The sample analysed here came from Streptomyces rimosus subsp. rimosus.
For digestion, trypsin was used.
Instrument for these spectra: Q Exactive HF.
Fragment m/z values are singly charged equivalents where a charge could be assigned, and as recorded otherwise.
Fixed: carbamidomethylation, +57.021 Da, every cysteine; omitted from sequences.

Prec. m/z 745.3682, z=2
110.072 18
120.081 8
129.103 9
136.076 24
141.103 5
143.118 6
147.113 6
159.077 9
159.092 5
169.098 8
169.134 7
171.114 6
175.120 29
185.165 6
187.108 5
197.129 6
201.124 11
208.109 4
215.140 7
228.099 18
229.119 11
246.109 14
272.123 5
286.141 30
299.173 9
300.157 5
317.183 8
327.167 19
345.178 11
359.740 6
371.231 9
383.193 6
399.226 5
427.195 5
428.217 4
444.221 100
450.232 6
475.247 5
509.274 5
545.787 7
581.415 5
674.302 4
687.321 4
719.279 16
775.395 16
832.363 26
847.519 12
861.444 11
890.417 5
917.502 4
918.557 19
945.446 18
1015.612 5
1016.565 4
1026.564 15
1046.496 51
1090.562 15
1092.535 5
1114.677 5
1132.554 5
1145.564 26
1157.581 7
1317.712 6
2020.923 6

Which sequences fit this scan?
{"TGSVVTLLCDPGDR": "99%"}

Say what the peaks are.
159.077 → b(2)
169.098 → internal SV-H2O
175.120 → y(1)
187.108 → internal SV
197.129 → internal TL-H2O
201.124 → internal VT
215.140 → internal TL
228.099 → b(3)-H2O
246.109 → b(3)
317.183 → a(4)
327.167 → b(4)-H2O
345.178 → b(4)
427.195 → y(4)-NH3
444.221 → y(4)
719.279 → y(6)
832.363 → y(7)
945.446 → y(8)
1046.496 → y(9)
1145.564 → y(10)

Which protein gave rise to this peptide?
L-cysteine desulfhydrase Cds1 (sbnA5, A0ABY3ZB60), residues 316 to 329.

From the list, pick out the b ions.
b2, b3 and b4.